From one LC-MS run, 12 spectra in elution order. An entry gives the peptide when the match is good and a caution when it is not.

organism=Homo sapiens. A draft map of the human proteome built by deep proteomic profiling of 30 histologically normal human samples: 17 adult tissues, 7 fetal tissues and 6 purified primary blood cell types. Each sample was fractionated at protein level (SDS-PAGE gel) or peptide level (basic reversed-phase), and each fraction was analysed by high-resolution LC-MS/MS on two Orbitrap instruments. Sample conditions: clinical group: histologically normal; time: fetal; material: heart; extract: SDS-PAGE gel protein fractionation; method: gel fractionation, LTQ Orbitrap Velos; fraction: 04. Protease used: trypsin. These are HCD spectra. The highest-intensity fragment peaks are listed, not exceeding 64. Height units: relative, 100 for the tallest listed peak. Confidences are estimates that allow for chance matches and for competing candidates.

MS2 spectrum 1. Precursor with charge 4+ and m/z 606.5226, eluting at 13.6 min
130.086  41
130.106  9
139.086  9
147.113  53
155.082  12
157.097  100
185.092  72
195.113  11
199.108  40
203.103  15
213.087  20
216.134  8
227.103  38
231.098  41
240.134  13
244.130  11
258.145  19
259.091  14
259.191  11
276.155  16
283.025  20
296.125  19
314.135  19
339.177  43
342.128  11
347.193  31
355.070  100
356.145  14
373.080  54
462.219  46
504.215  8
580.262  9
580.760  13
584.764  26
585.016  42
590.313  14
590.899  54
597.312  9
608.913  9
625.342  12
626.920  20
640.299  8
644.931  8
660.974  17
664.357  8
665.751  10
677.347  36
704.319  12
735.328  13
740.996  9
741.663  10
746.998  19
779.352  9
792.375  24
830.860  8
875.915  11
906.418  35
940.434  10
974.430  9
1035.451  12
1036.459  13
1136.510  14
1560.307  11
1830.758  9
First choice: SPEETEKDKNETENDSKDAEK (prob. 0.99)
Modified residues: none
Precursor mass error: -0.3 ppm
Measured neutral mass: 2422.061 Da
Ions assigned: 147.11 [y_1] | 276.16 [y_2] | 347.19 [y_3] | 462.22 [y_4] | 590.31 [y_5] | 677.35 [y_6] | 339.18 [y_6(2+)] | 792.38 [y_7] | 906.42 [y_8] | 1035.45 [y_9] | 1136.51 [y_10] | 875.92 [y_15(2+)] | 940.43 [y_16(2+)] | 660.97 [y_17(3+)] | 747.00 [y_19(3+)] | 779.35 [y_20(3+)] | 584.76 [y_20(4+)] | 185.09 [b_2] | 314.14 [b_3] | 130.09 [y_1-NH3] | 258.15 [y_2-H2O] | 296.13 [b_3-H2O] | 157.10 [a_2] | 199.11 [internal PE-CO] | 203.10 [internal ET-CO] | 213.09 [internal ET-H2O] | 216.13 [internal SK] | 227.10 [internal PE] | 231.10 [internal ET] | 244.13 [internal KD] | 259.09 [internal EE] | 356.15 [internal PEE] | 585.02 [y_20(4+)+i] | 1036.46 [y_9+i]

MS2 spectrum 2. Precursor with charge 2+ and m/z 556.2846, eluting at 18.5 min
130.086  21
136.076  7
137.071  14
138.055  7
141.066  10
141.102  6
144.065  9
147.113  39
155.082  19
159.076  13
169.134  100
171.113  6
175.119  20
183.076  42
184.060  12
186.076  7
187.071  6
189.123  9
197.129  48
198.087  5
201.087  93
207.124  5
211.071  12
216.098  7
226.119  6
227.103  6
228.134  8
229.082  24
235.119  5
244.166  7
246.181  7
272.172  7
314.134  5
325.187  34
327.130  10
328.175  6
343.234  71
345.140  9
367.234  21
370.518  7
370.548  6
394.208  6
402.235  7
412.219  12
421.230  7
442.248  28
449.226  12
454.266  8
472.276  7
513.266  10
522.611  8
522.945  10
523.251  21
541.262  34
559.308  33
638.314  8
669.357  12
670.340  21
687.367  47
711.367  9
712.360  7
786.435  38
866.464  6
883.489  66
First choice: (+42.01)-GEPVQSEPVK (prob. 0.99)
Modified residues: acetylation on the N-terminus
Precursor mass error: -1.0 ppm
Measured neutral mass: 1110.555 Da
Ions assigned: 147.11 [y_1] | 246.18 [y_2] | 343.23 [y_3] | 472.28 [y_4] | 559.31 [y_5] | 687.37 [y_6] | 786.44 [y_7] | 883.49 [y_8] | 442.25 [y_8(2+)] | 229.08 [b_2] | 130.09 [y_1-NH3] | 454.27 [y_4-H2O] | 669.36 [y_6-H2O] | 670.34 [y_6-NH3] | 866.46 [y_8-NH3] | 211.07 [b_2-H2O] | 201.09 [a_2] | 169.13 [internal PV-CO] | 197.13 [internal PV] | 198.09 [internal QS-H2O] | 216.10 [internal QS] | 227.10 [internal EP] | 228.13 [internal VQ] | 314.13 [internal SEP] | 325.19 [internal PVQ] | 327.13 [internal QSE-H2O] | 345.14 [internal QSE] | 412.22 [internal PVQS] | 541.26 [internal PVQSE] | 638.31 [internal PVQSEP]

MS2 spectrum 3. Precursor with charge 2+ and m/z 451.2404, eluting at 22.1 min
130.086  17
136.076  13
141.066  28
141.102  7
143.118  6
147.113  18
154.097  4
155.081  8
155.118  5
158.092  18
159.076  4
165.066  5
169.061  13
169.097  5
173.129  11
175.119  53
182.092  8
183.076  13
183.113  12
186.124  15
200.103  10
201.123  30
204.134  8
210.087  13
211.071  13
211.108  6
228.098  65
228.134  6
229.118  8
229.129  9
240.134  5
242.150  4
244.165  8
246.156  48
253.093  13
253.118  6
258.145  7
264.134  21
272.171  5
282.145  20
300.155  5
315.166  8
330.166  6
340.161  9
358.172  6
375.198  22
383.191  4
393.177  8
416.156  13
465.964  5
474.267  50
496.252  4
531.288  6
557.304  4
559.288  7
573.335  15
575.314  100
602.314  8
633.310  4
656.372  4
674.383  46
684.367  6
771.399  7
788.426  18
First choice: (+42.01)-ANVTVEAR (prob. 0.99)
Modified residues: acetylation on the N-terminus
Precursor mass error: -0.3 ppm
Measured neutral mass: 900.466 Da
Ions assigned: 175.12 [y_1] | 246.16 [y_2] | 375.20 [y_3] | 474.27 [y_4] | 575.31 [y_5] | 674.38 [y_6] | 788.43 [y_7] | 228.10 [b_2] | 158.09 [y_1-NH3] | 229.13 [y_2-NH3] | 358.17 [y_3-NH3] | 557.30 [y_5-H2O] | 656.37 [y_6-H2O] | 771.40 [y_7-NH3] | 210.09 [b_2-H2O] | 211.07 [b_2-NH3] | 200.10 [a_2] | 173.13 [internal VT-CO] | 183.11 [internal VT-H2O] | 201.12 [internal VT] | 211.11 [internal VE-H2O] | 229.12 [internal VE] | 282.15 [internal VEA-H2O] | 300.16 [internal VEA] | 315.17 [internal NVT] | 330.17 [internal TVE]

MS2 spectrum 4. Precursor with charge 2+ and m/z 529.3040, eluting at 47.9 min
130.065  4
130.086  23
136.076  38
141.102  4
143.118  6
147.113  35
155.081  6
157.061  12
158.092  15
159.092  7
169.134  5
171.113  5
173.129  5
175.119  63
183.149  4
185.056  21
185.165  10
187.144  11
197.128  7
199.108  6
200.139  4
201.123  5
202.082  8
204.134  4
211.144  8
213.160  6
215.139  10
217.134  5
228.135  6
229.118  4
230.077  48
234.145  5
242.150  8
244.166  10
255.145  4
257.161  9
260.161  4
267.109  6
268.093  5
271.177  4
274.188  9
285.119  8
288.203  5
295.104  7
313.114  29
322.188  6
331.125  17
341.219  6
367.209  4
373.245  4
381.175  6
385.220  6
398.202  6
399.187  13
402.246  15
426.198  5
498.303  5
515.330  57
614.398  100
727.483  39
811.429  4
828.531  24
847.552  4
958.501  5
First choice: N(+0.98)NTLVLQVR (prob. 0.60); NN(+0.98)TLVLQVR (prob. 0.40)
Measured neutral mass: 1056.593 Da
Ions assigned for the leading candidate: 175.12 [y_1] | 274.19 [y_2] | 402.25 [y_3] | 515.33 [y_4] | 614.40 [y_5] | 727.48 [y_6] | 828.53 [y_7] | 230.08 [b_2] | 331.13 [b_3] | 158.09 [y_1-NH3] | 257.16 [y_2-NH3] | 385.22 [y_3-NH3] | 498.30 [y_4-NH3] | 313.11 [b_3-H2O] | 426.20 [b_4-H2O] | 202.08 [a_2] | 185.17 [internal LV-CO] | 187.14 [internal TL-CO] | 197.13 [internal TL-H2O] | 200.14 [internal QV-CO] | 213.16 [internal LV] | 215.14 [internal TL] | 228.14 [internal QV] | 242.15 [internal LQ] | 341.22 [internal VLQ]

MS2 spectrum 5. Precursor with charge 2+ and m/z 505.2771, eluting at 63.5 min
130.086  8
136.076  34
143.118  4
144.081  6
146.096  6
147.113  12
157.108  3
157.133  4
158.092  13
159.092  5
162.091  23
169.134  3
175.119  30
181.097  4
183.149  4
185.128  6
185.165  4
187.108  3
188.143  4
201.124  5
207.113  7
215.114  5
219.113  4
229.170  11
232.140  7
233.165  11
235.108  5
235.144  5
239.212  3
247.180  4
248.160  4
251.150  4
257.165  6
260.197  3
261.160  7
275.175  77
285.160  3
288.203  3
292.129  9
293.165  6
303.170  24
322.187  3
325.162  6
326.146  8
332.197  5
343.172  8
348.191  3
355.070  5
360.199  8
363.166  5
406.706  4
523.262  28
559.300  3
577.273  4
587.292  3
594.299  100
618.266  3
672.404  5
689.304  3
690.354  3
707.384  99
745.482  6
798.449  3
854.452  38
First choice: (+42.01)-LFIAYQGR (prob. 0.99)
Modified residues: acetylation on the N-terminus
Precursor mass error: +0.4 ppm
Measured neutral mass: 1008.540 Da
Ions assigned: 175.12 [y_1] | 232.14 [y_2] | 360.20 [y_3] | 523.26 [y_4] | 594.30 [y_5] | 707.38 [y_6] | 854.45 [y_7] | 303.17 [b_2] | 157.11 [y_1-H2O] | 158.09 [y_1-NH3] | 215.11 [y_2-NH3] | 343.17 [y_3-NH3] | 577.27 [y_5-NH3] | 690.35 [y_6-NH3] | 285.16 [b_2-H2O] | 275.18 [a_2] | 157.13 [internal IA-CO] | 185.13 [internal IA] | 207.11 [internal AY-CO] | 233.17 [internal FI-CO] | 235.11 [internal AY] | 261.16 [internal FI] | 292.13 [internal YQ] | 332.20 [internal FIA] | 348.19 [internal IAY] | 363.17 [internal AYQ] | 136.08 [Imm-Y]

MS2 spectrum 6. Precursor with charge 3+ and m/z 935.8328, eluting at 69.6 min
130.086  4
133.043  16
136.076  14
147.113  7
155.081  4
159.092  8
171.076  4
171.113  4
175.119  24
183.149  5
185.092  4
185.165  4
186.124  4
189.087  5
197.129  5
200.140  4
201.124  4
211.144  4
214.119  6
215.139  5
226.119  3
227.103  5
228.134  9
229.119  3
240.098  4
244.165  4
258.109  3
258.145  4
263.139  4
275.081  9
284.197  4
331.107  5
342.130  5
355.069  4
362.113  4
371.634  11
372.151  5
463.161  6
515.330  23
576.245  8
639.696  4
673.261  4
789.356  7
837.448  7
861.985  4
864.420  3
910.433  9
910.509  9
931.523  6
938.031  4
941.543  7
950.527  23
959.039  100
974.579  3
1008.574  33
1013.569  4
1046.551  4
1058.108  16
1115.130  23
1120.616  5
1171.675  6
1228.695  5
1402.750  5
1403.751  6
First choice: TSC(+57.02)NLNVVPPHVEFLRPLTDLQVR at M+1 (prob. 0.90)
Modified residues: carbamidomethylation on C3
Measured neutral mass: 2804.477 Da (M+1 peak)
Ions assigned: 175.12 [y_1] | 515.33 [y_4] | 941.54 [y_8] | 861.99 [y_14(2+)] | 910.51 [y_15(2+)] | 959.04 [y_16(2+)] | 1008.57 [y_17(2+)] | 1058.11 [y_18(2+)] | 1115.13 [y_19(2+)] | 1171.68 [y_20(2+)] | 1228.70 [y_21(2+)] | 189.09 [b_2] | 463.16 [b_4] | 576.25 [b_5] | 789.36 [b_7] | 950.53 [y_16-NH3(2+)] | 171.08 [b_2-H2O] | 331.11 [b_3-H2O] | 673.26 [b_6-NH3] | 1402.75 [prec(2+)] | 183.15 [internal PL-CO] | 186.12 [internal NV-CO] | 197.13 [internal VP] | 200.14 [internal NL-CO] | 201.12 [internal VE-CO] | 211.14 [internal PL] | 214.12 [internal NV] | 215.14 [internal LT] | 228.13 [internal NL] | 229.12 [internal VE] | 275.08 [internal C(+57.02)N] | 362.11 [internal SC(+57.02)N] | 133.04 [Imm-C(cam)]

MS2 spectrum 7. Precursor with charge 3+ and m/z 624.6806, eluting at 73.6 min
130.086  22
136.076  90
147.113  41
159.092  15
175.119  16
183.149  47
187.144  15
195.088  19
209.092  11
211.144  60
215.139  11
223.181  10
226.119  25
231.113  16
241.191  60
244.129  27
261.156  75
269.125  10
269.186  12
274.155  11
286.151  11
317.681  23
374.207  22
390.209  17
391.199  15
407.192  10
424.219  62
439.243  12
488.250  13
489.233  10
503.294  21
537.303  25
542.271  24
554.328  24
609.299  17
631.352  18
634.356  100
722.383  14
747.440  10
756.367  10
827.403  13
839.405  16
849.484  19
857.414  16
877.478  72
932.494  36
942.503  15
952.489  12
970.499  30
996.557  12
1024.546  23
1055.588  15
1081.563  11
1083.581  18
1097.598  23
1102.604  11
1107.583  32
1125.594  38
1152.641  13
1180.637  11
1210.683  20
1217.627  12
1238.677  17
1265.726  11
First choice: (+42.01)-LLERPPEFTLPLYNK (prob. 0.99)
Modified residues: acetylation on the N-terminus
Precursor mass error: +0.4 ppm
Measured neutral mass: 1871.020 Da
Ions assigned: 147.11 [y_1] | 261.16 [y_2] | 424.22 [y_3] | 537.30 [y_4] | 634.36 [y_5] | 317.68 [y_5(2+)] | 747.44 [y_6] | 269.19 [b_2] | 554.33 [b_4] | 877.48 [b_7] | 439.24 [b_7(2+)] | 1024.55 [b_8] | 1125.59 [b_9] | 1238.68 [b_10] | 130.09 [y_1-NH3] | 244.13 [y_2-NH3] | 407.19 [y_3-NH3] | 1107.58 [b_9-H2O] | 241.19 [a_2] | 849.48 [a_7] | 996.56 [a_8] | 1097.60 [a_9] | 1210.68 [a_10] | 183.15 [internal LP-CO] | 187.14 [internal TL-CO] | 211.14 [internal LP] | 215.14 [internal TL] | 286.15 [internal ER] | 374.21 [internal PLY] | 391.20 [internal LYN] | 488.25 [internal PLYN] | 136.08 [Imm-Y]

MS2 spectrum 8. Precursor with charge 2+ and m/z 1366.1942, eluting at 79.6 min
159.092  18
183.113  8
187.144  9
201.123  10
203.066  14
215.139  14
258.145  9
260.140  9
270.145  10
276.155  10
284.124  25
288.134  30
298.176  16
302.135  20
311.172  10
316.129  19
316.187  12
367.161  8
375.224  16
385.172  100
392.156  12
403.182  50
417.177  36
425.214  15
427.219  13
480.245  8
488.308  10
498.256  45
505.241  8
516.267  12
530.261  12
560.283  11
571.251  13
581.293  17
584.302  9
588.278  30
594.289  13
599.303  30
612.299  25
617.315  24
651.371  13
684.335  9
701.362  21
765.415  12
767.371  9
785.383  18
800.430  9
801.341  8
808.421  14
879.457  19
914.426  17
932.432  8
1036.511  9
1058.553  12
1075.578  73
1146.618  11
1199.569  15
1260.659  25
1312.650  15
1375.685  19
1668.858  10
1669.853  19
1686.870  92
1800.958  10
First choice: DSVTITWEIPTIDGGAPVNNYIVEK (prob. 0.99)
Modified residues: none
Precursor mass error: -0.5 ppm
Measured neutral mass: 2730.374 Da
Ions assigned: 276.16 [y_2] | 375.22 [y_3] | 488.31 [y_4] | 651.37 [y_5] | 765.42 [y_6] | 879.46 [y_7] | 1075.58 [y_9] | 1146.62 [y_10] | 1260.66 [y_12] | 1375.69 [y_13] | 1686.87 [y_16] | 203.07 [b_2] | 302.14 [b_3] | 403.18 [b_4] | 516.27 [b_5] | 617.32 [b_6] | 932.43 [b_8] | 258.15 [y_2-H2O] | 1058.55 [y_9-NH3] | 1668.86 [y_16-H2O] | 1669.85 [y_16-NH3] | 284.12 [b_3-H2O] | 385.17 [b_4-H2O] | 498.26 [b_5-H2O] | 599.30 [b_6-H2O] | 785.38 [b_7-H2O] | 914.43 [b_8-H2O] | 183.11 [internal VT-H2O] | 187.14 [internal TI-CO] | 201.12 [internal VT] | 215.14 [internal TI] | 260.14 [internal TW-CO] | 288.13 [internal TW] | 298.18 [internal TIT-H2O] | 311.17 [internal PVN] | 316.13 [internal WE] | 316.19 [internal TIT] | 392.16 [internal NNY] | 417.18 [internal TWE] | 425.21 [internal PVNN] | 427.22 [internal PTID] | 505.24 [internal NNYI] | 530.26 [internal ITWE] | 588.28 [internal PVNNY] | 701.36 [internal PVNNYI] | 159.09 [Imm-W]

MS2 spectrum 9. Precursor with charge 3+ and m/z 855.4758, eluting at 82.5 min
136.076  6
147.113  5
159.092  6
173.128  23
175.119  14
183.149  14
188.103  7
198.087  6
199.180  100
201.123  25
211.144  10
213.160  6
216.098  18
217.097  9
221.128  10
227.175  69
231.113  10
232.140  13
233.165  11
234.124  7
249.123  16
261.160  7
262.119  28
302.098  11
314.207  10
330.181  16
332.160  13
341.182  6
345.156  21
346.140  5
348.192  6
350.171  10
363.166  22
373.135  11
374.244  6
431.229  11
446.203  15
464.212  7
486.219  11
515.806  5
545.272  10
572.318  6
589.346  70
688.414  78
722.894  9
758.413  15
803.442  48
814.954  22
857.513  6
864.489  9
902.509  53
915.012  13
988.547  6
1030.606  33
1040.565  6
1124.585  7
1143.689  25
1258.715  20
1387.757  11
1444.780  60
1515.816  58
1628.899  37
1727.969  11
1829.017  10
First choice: LLFNTFTVLAGEDLKVDVPFIGR (prob. 0.99)
Modified residues: none
Precursor mass error: +0.2 ppm
Measured neutral mass: 2563.406 Da
Ions assigned: 175.12 [y_1] | 232.14 [y_2] | 688.41 [y_6] | 803.44 [y_7] | 902.51 [y_8] | 1030.61 [y_9] | 515.81 [y_9(2+)] | 1143.69 [y_10] | 1258.72 [y_11] | 1387.76 [y_12] | 1444.78 [y_13] | 722.89 [y_13(2+)] | 1515.82 [y_14] | 758.41 [y_14(2+)] | 1628.90 [y_15] | 814.95 [y_15(2+)] | 1727.97 [y_16] | 864.49 [y_16(2+)] | 1829.02 [y_17] | 915.01 [y_17(2+)] | 227.18 [b_2] | 374.24 [b_3] | 988.55 [b_18(2+)] | 199.18 [a_2] | 173.13 [internal TV-CO] | 188.10 [internal NT-CO] | 198.09 [internal NT-H2O] | 201.12 [internal TV] | 213.16 [internal VL] | 216.10 [internal NT] | 221.13 [internal TF-CO] | 231.11 [internal TF-H2O] | 233.17 [internal LF-CO] | 234.12 [internal FN-CO] | 249.12 [internal TF] | 261.16 [internal LF] | 262.12 [internal FN] | 302.10 [internal GED] | 314.21 [internal TVL] | 330.18 [internal FTV-H2O] | 332.16 [internal TFT-H2O] | 345.16 [internal FNT-H2O] | 348.19 [internal FTV] | 350.17 [internal TFT] | 363.17 [internal FNT] | 373.14 [internal AGED] | 464.21 [internal NTFT]

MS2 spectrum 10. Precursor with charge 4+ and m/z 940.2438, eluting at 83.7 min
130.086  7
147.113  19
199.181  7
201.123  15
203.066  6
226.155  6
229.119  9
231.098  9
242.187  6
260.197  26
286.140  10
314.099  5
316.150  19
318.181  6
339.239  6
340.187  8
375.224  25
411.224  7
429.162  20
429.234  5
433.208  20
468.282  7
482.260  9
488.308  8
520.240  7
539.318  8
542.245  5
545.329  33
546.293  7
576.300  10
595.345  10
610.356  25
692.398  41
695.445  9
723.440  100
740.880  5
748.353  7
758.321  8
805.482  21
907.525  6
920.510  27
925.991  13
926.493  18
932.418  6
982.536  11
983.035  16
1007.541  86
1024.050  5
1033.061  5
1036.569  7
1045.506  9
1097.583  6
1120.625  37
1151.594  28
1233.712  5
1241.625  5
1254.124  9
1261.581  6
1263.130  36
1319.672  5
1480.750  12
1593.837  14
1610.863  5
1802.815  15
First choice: KPLEAALPSEDLTDLKELTEESDLLSDIFGLDLK (prob. 0.99)
Modified residues: none
Precursor mass error: +0.3 ppm
Measured neutral mass: 3756.946 Da
Ions assigned: 147.11 [y_1] | 260.20 [y_2] | 375.22 [y_3] | 488.31 [y_4] | 545.33 [y_5] | 692.40 [y_6] | 805.48 [y_7] | 920.51 [y_8] | 1007.54 [y_9] | 1120.63 [y_10] | 1233.71 [y_11] | 226.16 [b_2] | 339.24 [b_3] | 468.28 [b_4] | 539.32 [b_5] | 610.36 [b_6] | 723.44 [b_7] | 907.53 [b_9] | 1036.57 [b_10] | 1151.59 [b_11] | 576.30 [b_11(2+)] | 1480.75 [b_14] | 740.88 [b_14(2+)] | 1593.84 [b_15] | 925.99 [b_17(2+)] | 982.54 [b_18(2+)] | 1033.06 [b_19(2+)] | 1097.58 [b_20(2+)] | 1263.13 [b_23(2+)] | 1319.67 [b_24(2+)] | 130.09 [y_1-NH3] | 242.19 [y_2-H2O] | 1024.05 [b_19-H2O(2+)] | 1254.12 [b_23-H2O(2+)] | 695.45 [a_7] | 201.12 [internal LS] | 203.07 [internal SD] | 229.12 [internal DL] | 231.10 [internal TE] | 286.14 [internal GLD] | 316.15 [internal SDL] | 318.18 [internal IFG] | 340.19 [internal PLE] | 411.22 [internal PLEA] | 429.16 [internal PSED] | 429.23 [internal SDLL] | 433.21 [internal DIFG] | 482.26 [internal PLEAA] | 542.25 [internal PSEDL] | 595.35 [internal PLEAAL] | 926.49 [b_17(2+)+i] | 983.04 [b_18(2+)+i]

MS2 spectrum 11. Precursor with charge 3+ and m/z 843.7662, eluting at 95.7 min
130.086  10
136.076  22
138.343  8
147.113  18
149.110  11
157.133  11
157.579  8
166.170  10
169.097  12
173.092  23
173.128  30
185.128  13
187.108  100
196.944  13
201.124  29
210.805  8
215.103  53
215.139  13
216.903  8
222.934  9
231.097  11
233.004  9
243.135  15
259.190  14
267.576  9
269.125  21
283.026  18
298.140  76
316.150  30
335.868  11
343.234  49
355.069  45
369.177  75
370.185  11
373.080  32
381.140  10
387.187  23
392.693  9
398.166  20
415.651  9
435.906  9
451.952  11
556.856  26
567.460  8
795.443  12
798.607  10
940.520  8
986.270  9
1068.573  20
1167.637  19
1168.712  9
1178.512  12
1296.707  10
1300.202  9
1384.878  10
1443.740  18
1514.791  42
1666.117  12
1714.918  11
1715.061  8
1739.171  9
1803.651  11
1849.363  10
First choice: DVTALENATVAFEVSVSHDTVPVK at M+1 (prob. 0.85); DVTALEN(+0.98)ATVAFEVSVSHDTVPVK (prob. 0.05)
Modified residues: none
Measured neutral mass: 2528.277 Da (M+1 peak)
Ions assigned for the leading candidate: 147.11 [y_1] | 343.23 [y_3] | 795.44 [y_7] | 1068.57 [y_10] | 1167.64 [y_11] | 1443.74 [y_13] | 1514.79 [y_14] | 215.10 [b_2] | 316.15 [b_3] | 387.19 [b_4] | 130.09 [y_1-NH3] | 298.14 [b_3-H2O] | 369.18 [b_4-H2O] | 187.11 [a_2] | 157.13 [internal AL-CO] | 173.09 [internal TA] | 173.13 [internal VT-CO] | 185.13 [internal AL] | 201.12 [internal VT] | 215.14 [internal LE-CO] | 243.14 [internal LE]

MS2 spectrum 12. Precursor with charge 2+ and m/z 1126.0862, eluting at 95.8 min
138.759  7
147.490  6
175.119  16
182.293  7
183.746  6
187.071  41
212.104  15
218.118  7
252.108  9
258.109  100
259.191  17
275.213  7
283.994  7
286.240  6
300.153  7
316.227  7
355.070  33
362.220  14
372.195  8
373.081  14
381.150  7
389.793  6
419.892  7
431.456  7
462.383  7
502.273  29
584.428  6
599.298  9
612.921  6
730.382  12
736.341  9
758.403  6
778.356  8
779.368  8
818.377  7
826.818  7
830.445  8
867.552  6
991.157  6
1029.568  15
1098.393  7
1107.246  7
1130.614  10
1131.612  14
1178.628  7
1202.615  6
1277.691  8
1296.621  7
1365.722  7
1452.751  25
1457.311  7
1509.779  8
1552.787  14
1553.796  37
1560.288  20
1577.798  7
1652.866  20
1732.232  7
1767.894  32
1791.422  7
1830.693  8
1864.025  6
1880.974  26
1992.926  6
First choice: DAAIIDVTSSFTSLVLDNVN(+0.98)R (prob. 0.55); DAAIIDVTSSFTSLVLDN(+0.98)VNR (prob. 0.30)
Measured neutral mass: 2250.158 Da
Ions assigned for the leading candidate: 175.12 [y_1] | 830.45 [y_7] | 1131.61 [y_10] | 1365.72 [y_12] | 1452.75 [y_13] | 1553.80 [y_14] | 1652.87 [y_15] | 1767.89 [y_16] | 1880.97 [y_17] | 187.07 [b_2] | 258.11 [b_3] | 372.20 [y_3-NH3]